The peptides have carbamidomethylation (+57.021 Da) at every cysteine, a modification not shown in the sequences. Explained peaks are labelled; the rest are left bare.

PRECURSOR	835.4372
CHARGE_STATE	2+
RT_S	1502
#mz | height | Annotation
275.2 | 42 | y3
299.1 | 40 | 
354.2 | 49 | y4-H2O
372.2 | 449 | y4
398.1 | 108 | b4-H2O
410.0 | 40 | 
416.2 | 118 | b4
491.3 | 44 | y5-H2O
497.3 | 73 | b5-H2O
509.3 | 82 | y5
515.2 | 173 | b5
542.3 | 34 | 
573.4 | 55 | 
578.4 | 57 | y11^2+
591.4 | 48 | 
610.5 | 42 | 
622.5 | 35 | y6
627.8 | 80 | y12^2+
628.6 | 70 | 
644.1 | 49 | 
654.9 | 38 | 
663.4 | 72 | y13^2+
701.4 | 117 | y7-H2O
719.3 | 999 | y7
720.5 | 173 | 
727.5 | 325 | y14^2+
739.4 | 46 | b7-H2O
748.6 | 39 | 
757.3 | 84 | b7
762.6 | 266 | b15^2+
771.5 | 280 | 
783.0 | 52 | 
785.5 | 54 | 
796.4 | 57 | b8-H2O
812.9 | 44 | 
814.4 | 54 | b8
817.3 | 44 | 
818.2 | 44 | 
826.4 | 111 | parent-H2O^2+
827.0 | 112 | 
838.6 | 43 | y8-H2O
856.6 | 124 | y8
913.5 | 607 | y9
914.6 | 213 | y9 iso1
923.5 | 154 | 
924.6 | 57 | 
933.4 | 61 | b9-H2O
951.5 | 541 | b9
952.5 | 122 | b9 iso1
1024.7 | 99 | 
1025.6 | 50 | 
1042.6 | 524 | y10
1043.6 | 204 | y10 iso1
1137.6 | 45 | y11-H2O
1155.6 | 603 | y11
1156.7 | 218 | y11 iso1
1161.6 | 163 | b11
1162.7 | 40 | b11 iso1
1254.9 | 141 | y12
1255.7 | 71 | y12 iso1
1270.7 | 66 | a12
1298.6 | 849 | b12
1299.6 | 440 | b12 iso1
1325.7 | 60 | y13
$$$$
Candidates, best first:
- SEQAVIEGHPLHPGAK | 99%
Precursor error: +0.9 ppm; Intensity explained: 84%; Bond coverage: 13 of 15; Protein: Aerobactin biosynthesis IucA/IucC family protein (NWMN_2082, A0A0H3K9S8); Residues: 197-212; Organism: Staphylococcus aureus

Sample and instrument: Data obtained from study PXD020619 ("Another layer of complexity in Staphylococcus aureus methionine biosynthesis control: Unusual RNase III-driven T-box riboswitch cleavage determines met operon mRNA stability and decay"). The sample material stems from Staphylococcus aureus subsp. aureus str. Newman. Conditions of this sample: strain: Newman; material: cells; medium: chemically defined medium without methionine; treatment: methionine addition after methionine deprivation; dose: 10 mM methionine; time: 240 min after methionine addition; method: Orbitrap Elite, label-free. Proteins were digested with trypsin. Which fragmentation method? CID. Fragment m/z values are accurate only to about 0.5.